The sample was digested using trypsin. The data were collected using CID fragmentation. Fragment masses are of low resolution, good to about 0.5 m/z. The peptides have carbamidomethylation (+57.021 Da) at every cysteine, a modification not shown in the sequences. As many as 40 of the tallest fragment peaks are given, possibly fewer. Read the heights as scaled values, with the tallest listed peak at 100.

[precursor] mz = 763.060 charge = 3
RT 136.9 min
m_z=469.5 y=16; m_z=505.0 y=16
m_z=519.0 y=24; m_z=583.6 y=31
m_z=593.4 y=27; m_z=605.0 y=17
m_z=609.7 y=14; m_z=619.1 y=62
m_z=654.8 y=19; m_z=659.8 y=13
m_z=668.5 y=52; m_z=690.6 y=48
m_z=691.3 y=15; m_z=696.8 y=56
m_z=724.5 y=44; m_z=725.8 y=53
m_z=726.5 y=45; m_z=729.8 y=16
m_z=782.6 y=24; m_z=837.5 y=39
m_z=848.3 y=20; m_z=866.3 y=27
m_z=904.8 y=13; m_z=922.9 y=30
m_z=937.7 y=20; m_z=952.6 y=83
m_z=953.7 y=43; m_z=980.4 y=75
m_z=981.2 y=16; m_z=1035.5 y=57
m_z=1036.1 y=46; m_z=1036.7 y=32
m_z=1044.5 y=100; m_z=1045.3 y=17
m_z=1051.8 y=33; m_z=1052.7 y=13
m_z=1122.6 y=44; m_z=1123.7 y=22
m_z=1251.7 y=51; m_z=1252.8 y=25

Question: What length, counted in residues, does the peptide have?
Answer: Number of residues: 20.

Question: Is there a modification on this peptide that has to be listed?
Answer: The answer is no.

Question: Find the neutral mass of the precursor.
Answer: 2286.158 Da. Working: subtract the proton mass 1.00728 from the m/z, then multiply by 3.

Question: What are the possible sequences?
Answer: TVQDIKDHVEAVDIMLDAFK
Certainty: 99%

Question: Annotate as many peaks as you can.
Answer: 469.5 is b8²⁺ | 519.0 is b9²⁺ | 583.6 is b10²⁺ | 593.4 is y5 | 619.1 is b11²⁺ | 668.5 is b12²⁺ | 696.8 is y18³⁺ | 724.5 is y6 | 725.8 is b13²⁺ | 729.8 is y19³⁺ | 782.6 is b14²⁺ or b7-H2O | 837.5 is y7 | 848.3 is b15²⁺ | 866.3 is y15²⁺ | 904.8 is b16²⁺ | 922.9 is y16²⁺ | 937.7 is b8 | 952.6 is y8 | 953.7 is y8 13C | 980.4 is y17²⁺ | 1044.5 is y18²⁺ | 1051.8 is y9 | 1052.7 is y9 13C | 1122.6 is y10 | 1123.7 is y10 13C | 1251.7 is y11 | 1252.8 is y11 13C

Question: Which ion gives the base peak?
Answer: That's y18²⁺ at m/z 1044.5, in other words the last 18 residues (QDIKDHVEAVDIMLDAFK), charge 2+.